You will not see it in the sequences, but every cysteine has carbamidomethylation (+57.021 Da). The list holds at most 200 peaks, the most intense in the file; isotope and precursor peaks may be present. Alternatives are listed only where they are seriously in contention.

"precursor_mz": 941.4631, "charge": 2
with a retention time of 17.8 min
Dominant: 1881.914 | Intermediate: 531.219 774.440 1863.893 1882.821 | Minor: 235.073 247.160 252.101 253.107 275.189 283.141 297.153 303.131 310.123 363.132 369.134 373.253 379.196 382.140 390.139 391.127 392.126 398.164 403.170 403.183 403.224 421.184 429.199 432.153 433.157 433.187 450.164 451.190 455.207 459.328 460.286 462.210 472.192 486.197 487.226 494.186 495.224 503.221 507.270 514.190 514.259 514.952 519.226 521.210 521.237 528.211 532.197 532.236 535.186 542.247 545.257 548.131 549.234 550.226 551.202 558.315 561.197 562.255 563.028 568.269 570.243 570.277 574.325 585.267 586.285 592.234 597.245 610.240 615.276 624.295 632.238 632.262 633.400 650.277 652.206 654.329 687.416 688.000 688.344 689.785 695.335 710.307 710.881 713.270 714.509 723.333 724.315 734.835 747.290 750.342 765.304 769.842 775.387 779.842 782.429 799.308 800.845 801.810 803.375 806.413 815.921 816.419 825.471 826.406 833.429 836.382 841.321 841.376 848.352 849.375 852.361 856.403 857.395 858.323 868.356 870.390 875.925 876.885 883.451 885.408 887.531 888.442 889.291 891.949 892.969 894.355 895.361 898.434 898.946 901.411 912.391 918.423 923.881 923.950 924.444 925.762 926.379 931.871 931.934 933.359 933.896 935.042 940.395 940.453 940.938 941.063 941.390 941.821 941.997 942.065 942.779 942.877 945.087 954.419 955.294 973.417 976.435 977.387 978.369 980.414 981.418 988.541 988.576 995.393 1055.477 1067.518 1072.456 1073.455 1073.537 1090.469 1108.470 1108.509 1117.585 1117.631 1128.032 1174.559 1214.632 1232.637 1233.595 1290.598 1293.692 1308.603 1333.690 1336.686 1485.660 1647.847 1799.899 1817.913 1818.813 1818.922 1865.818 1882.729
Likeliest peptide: SM(ox)QSVTDETISLNSVVR
Confidence: 99%
PTMs: oxidation on M2
Theoretical neutral mass: 1880.9150 Da
Bonds covered: 13 of 16
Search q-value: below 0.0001
Source protein: Outer membrane autotransporter barrel domain protein (Amuc_1537, B2ULH1)
Position in protein: 766-782
Measured neutral mass: 1880.912 Da
Identified fragments: y3 at 373.25 | y4 at 460.29 | y5 at 574.33 | y6 at 687.42 | y7 at 774.44 | y8 at 887.53 | y9 at 988.58 | y10 at 1117.63 | y11 at 1232.64 | y12 at 1333.69 | y15 at 1647.85 | b2 at 235.07 | b3 at 363.13 | b4 at 450.16 | b5 at 549.23 | b6 at 650.28 | b7 at 765.30 | b8 at 894.36 | b9 at 995.39 | b10 at 1108.47 | b12 at 1308.60 | y11-H2O at 1214.63 | y15-NH3^2+ at 815.92 | b4-H2O at 432.15 | b5-H2O at 531.22 | b5-NH3 at 532.20 | b6-H2O at 632.26 | b7-H2O at 747.29 | b9-H2O at 977.39 | b9-NH3 at 978.37 | b10-H2O at 1090.47 | b12-H2O at 1290.60 | a5 at 521.24 | prec at 1881.91 | int(SVTD) at 403.18 | y15-NH3^2+ iso1 at 816.42 | b8 iso1 at 895.36

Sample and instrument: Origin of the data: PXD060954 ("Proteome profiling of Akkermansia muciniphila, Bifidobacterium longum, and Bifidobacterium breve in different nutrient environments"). The sample derives from Akkermansia muciniphila ATCC BAA-835. Sample details: strain: ATCC BAA-835; treatment: monoculture; medium: BHI base medium; material: cell pellet; time: 24 h. The sample was digested using trypsin. Spectrometer: timsTOF Pro.